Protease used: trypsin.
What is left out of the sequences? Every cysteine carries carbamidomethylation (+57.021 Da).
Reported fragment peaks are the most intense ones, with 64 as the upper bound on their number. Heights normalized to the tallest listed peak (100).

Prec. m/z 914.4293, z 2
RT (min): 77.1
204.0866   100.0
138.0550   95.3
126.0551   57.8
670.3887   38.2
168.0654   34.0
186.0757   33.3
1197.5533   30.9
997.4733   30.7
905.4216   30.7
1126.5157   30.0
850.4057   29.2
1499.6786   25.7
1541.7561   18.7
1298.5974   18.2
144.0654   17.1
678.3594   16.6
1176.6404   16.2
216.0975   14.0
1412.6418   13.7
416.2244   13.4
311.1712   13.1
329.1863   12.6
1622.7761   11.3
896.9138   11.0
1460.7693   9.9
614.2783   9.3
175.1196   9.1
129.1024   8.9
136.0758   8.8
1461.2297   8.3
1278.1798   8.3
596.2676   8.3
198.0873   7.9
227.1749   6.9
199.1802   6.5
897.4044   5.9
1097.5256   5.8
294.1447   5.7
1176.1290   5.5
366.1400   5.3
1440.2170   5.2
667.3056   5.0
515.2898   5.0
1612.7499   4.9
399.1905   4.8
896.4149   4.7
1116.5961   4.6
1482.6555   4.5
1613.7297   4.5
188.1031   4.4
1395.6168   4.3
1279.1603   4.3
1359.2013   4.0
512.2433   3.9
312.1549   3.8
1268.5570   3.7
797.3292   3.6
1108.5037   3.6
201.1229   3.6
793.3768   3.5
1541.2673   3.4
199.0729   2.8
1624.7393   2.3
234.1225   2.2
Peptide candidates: {"QSISNTAEFGDYVSGPR": "99%"}
Formula: C78H118N22O29 | Calculated monoisotopic mass: 1826.8435 Da | Mass error: +0.3 ppm | Share of listed intensity explained: 39% | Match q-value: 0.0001 | Neutral mass: 1826.844 Da | Order not fixed by the main ion series: Q1-S2, S4-N5, G15-P16
Fragment ions:
y1 +R 175.1196
y4 +SGP 416.2244
y5 +V 515.2898
y6 +Y 678.3594
y7 +D 793.3768
y8 +G 850.4057
y9 +F 997.4733
y10 +E 1126.5157
y11 +A 1197.5533
y12 +T 1298.5974
y15 +ISN 1612.7499
b2 +QS 216.0975
b3 +I 329.1863
b13 1412.6418
b14 +S 1499.6786
y10-H2O 1108.5037
b2-H2O 198.0873
b2-NH3 199.0729
b3-H2O 311.1712
b3-NH3 312.1549
b4-NH3 399.1905
b5-H2O 512.2433
b6-NH3 614.2783
b13-NH3 1395.6168
b14-NH3 1482.6555
a2 188.1031
precursor-H2O²⁺ 905.4216
imm(Y) 136.0758